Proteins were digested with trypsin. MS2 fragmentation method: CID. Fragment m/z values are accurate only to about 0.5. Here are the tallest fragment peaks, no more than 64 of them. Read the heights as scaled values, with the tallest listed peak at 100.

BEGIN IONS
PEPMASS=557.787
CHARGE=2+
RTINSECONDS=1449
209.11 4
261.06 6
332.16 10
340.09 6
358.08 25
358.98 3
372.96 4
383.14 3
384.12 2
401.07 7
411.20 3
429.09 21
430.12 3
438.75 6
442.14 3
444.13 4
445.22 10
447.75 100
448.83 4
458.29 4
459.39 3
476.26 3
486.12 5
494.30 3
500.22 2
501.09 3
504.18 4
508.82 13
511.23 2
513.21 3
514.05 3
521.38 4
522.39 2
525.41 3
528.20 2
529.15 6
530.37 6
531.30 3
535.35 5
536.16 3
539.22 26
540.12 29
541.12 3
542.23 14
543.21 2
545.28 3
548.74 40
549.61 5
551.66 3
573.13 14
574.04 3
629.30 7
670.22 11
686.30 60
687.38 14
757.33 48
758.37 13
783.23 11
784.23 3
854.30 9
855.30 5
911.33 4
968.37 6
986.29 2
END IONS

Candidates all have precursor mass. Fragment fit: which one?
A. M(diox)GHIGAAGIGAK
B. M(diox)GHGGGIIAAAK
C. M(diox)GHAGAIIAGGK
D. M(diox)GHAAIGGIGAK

(C)

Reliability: high, 90%
Labelled peaks: y3 (261.06) | y4 (332.16) | b3-18 (340.09) | b3 (358.08) | b3 13C (358.98) | a4 (401.07) | b4 (429.09) | b4 13C (430.12) | y5 (445.22) | y10^2 (447.75) | b5 (486.12) | a6 (529.15) | b6-18 (539.22) | precursor-18^2 (548.74) | y7 (629.30) | b7 (670.22) | y8 (686.30) | y8 13C (687.38) | y9 (757.33) | y9 13C (758.37) | b8 (783.23) | b8 13C (784.23) | b9 (854.30) | b9 13C (855.30) | b10 (911.33) | b11 (968.37)